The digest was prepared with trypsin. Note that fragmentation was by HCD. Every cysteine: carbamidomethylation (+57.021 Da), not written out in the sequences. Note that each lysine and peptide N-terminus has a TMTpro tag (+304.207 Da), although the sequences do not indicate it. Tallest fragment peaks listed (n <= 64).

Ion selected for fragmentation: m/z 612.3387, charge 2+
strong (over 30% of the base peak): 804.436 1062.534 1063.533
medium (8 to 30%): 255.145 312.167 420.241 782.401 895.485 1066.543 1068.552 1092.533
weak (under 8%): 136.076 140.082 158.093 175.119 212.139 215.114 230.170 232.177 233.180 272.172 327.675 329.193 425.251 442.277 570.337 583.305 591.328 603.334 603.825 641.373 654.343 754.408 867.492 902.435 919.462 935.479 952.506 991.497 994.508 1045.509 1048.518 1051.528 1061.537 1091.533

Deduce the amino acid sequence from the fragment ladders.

Precursor at m/z 612.3387 and 2+, hence neutral mass 1222.663 Da.

Start at 19.018 (water plus a proton) and follow the y series from the C-terminus:
y1 175.119: +156.101 = R
y2 272.172: +97.053 = P
y3 329.193: +57.021 = G
y4 442.277: +113.084 = L/I
y5 570.337: +128.060 = Q
y6 641.373: +71.036 = A
y7 804.436: +163.063 = Y
Subtracting the last y ion from MH+: 419.23 = D with the terminal +304.21

b fragments, read from the N-terminus, starting with one proton (1.007):
b1 420.241: +419.234 = D with the terminal +304.21
b2 583.305: +163.064 = Y
b3 654.343: +71.038 = A
b4 782.401: +128.058 = Q
b5 895.485: +113.084 = L/I
b6 952.506: +57.021 = G
Subtract the last b ion from the whole peptide (MH+, less water): 253.15 = a gap that may be P + R (this step gives no order)

The match is DYAQLGPR (calculated mass 1222.663 Da). The ladders do not distinguish L from I.

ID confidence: 99%
Fragment ions: y(1) at 175.12; y(2) at 272.17; y(3) at 329.19; y(4) at 442.28; y(5) at 570.34; y(6) at 641.37; y(7) at 804.44; b(1) at 420.24; b(2) at 583.31; b(3) at 654.34; b(4) at 782.40; b(5) at 895.49; b(6) at 952.51; y(1)-NH3 at 158.09; y(2)-NH3 at 255.15; y(3)-NH3 at 312.17; y(4)-NH3 at 425.25; b(6)-NH3 at 935.48; a(4) at 754.41; a(5) at 867.49; parent-H2O^2 at 603.33; parent-NH3^2 at 603.83; Imm-Y at 136.08